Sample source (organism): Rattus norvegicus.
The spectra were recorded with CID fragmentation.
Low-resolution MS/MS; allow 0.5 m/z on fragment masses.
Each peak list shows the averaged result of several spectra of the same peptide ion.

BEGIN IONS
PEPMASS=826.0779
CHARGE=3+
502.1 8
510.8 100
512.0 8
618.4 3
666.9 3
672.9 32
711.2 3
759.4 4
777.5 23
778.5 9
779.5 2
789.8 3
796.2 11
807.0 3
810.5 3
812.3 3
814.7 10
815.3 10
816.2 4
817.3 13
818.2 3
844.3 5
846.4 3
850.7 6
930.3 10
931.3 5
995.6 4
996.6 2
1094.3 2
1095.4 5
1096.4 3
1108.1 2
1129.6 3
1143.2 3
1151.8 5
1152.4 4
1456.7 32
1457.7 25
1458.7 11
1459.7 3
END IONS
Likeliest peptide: WC[+57.0215]DRPEWVLVDSRPFASLSR
ID confidence: probable, 90%
Mods: carbamidomethylation on C2 | Chemical formula: C111H166N32O31S | Calculated monoisotopic mass: 2475.2117 Da | Share of listed intensity explained: 61% | Bonds covered: 7 of 19 | From protein: Glucose-6-phosphatase 3 (G6pc3, Q6AZ83) | Residues: 234-253
Peak assignments: 510.8 is y9^2; 759.4 is y7-H2O; 777.5 is y7; 778.5 is y7+i; 817.3 is y14^2; 844.3 is b6; 850.7 is b13^2; 930.3 is y16^2; 1108.1 is b18^2; 1129.6 is b8; 1151.8 is b19^2; 1456.7 is b11; 1457.7 is b11+i